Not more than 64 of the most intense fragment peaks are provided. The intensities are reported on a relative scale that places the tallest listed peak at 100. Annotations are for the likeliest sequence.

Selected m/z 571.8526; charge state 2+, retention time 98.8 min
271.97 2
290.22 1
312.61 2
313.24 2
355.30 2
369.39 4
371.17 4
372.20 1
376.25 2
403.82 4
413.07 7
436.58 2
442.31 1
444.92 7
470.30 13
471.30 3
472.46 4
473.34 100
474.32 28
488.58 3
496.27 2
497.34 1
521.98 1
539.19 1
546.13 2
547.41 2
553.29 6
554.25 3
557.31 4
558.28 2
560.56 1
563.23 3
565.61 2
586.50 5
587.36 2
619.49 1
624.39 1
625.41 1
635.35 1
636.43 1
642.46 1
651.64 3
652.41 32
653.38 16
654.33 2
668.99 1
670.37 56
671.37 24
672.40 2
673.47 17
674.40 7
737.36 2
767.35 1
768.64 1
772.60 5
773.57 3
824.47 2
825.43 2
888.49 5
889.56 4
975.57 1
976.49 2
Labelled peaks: 473.34: y2 | 586.50: y3 | 673.47: y4 | 772.60: y5 | 371.17: b4 | 470.30: b5 | 557.31: b6 | 670.37: b7 | 652.41: b7-H2O | 372.20: b4 13C | 471.30: b5 13C | 474.32: y2 13C | 587.36: y3 13C | 653.38: b7-H2O 13C | 671.37: b7 13C | 674.40: y4 13C | 773.57: y5 13C
Match: GDVVVSLPK[TMT6plex] (0.99)
Chemical formula: C49[13C]4H92N11[15N]O15; Matched intensity: 75%; Bonds covered: 4 of 8; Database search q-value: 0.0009; Protein: Neuroblast differentiation-associated protein AHNAK (AHNAK, Q09666); Residues: 3687-3695; Protein's organism: Homo sapiens; Residues whose order the peaks leave open: G1-V4, P8-K9

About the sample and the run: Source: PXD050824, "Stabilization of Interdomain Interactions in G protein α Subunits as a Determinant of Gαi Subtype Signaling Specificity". The sample analysed here came from Homo sapiens. The digesting enzyme was trypsin. Run on Orbitrap Fusion, fragmented with CID. Low-resolution MS/MS; allow 0.5 m/z on fragment masses.